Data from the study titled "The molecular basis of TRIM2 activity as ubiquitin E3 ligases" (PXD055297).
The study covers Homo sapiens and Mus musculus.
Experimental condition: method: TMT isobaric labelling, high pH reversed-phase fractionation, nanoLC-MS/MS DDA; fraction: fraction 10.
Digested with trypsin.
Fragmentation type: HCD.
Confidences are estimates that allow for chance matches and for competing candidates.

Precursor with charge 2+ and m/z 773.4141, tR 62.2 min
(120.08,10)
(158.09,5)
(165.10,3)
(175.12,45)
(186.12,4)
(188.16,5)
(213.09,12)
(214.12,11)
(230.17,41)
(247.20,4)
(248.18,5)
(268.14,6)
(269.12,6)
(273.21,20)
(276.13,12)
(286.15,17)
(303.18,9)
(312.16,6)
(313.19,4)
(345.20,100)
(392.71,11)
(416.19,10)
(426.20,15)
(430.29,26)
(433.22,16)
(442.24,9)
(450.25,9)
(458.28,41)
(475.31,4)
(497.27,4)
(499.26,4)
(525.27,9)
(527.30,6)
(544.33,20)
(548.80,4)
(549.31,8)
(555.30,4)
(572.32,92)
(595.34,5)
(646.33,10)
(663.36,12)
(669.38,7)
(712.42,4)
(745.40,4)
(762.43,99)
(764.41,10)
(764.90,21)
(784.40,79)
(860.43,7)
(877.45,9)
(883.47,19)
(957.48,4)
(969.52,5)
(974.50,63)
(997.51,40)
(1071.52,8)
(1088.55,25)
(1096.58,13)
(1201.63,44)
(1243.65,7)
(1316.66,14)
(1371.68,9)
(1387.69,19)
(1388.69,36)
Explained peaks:
175.12: y_1 +R
303.18: y_2 +Q
450.25: y_3 +F
549.31: y_4 +V
663.36: y_5 +N
762.43: y_6 +V
877.45: y_7 +D
974.50: y_8 +P
1088.55: y_9 +N
1201.63: y_10 +L
345.20: b_1 +[TMT6plex]-D
458.28: b_2 +L
572.32: b_3 +N
669.38: b_4 +P
784.40: b_5 +D
883.47: b_6 +V
997.51: b_7 +N
1096.58: b_8 +V
1243.65: b_9 +F
158.09: y_1-NH3
286.15: y_2-NH3
433.22: y_3-NH3
646.33: y_5-NH3
745.40: y_6-NH3
860.43: y_7-NH3
957.48: y_8-NH3
1071.52: y_9-NH3
555.30: b_3-NH3
430.29: a_2
544.33: a_3
969.52: a_7
764.41: prec-H2O^2+
764.90: prec-NH3^2+
186.12: int. VN-CO
213.09: int. PD
214.12: int. VN
276.13: int. FQ
312.16: int. PDV
313.19: int. VNV
426.20: int. NPDV
525.27: int. PDVNV
120.08: imm. F
230.17: whole tag
Match: [TMT6plex]-DLNPDVNVFQR - 0.99
Modifications: a TMT 6/10/11-plex tag on the N-terminus; Calculated mass: 1544.8150 Da; Error: -0.9 ppm; Matched intensity: 84%; Bond coverage: 10 of 10